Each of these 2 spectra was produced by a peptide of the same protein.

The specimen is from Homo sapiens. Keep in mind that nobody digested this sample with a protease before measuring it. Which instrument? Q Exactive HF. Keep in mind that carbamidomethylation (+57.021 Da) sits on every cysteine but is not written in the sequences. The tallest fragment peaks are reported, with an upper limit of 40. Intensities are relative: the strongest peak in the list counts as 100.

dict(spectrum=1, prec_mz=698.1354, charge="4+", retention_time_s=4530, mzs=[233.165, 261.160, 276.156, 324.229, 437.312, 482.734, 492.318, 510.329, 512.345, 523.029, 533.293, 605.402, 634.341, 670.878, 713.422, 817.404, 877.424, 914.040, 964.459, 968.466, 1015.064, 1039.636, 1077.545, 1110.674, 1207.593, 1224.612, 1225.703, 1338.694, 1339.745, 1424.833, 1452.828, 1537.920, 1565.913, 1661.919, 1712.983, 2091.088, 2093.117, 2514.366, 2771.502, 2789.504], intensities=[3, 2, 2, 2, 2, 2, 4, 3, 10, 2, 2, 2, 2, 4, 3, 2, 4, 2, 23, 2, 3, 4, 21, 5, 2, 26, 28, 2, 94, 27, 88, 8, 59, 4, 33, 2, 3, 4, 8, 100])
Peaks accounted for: 233.165: internal IF-CO | 261.160: internal IF | 276.156: y2 | 482.734: y8++ | 533.293: y4 | 634.341: y5 | 877.424: y7 | 964.459: y8 | 1039.636: b9 | 1077.545: y9 | 1110.674: b10 | 1207.593: y10-NH3 | 1224.612: y10 | 1225.703: b11 | 1339.745: b12 | 1424.833: a13 | 1452.828: b13 | 1537.920: a14 | 1565.913: b14 | 1712.983: b15 | 2514.366: b22 | 2789.504: prec
Putative peptide: VRRQATTIIADNIIFLSDQTKEKE
Probability correct: 0.99

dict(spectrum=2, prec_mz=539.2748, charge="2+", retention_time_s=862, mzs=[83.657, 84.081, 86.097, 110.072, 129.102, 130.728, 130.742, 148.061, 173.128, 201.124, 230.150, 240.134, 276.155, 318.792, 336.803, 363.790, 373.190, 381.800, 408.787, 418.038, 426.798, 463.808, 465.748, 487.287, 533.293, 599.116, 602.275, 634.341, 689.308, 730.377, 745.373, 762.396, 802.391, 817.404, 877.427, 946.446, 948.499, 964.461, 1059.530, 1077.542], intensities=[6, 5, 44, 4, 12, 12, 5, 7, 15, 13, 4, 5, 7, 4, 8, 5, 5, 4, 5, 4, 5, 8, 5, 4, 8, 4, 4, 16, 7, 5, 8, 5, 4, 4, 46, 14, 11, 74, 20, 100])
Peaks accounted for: 84.081: imm. K-NH3 | 86.097: imm. L/I | 148.061: y1 | 173.128: a2 | 201.124: b2 | 230.150: internal TK | 276.155: y2 | 373.190: y6-NH3++ | 465.748: b8++ | 487.287: internal TKEK | 533.293: y4 | 634.341: y5 | 745.373: y6-NH3 | 762.396: y6 | 802.391: b7 | 877.427: y7 | 946.446: y8-H2O | 964.461: y8 | 1077.542: prec
Putative peptide: LSDQTKEKE
Probability correct: 0.99

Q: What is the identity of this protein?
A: Single-stranded DNA-binding protein, mitochondrial (SSBP1, Q04837).

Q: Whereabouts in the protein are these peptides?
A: VRRQATTIIADNIIFLSDQTKEKE (125-148), LSDQTKEKE (140-148).

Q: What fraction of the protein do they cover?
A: In residues: 24 of 148, or 16%.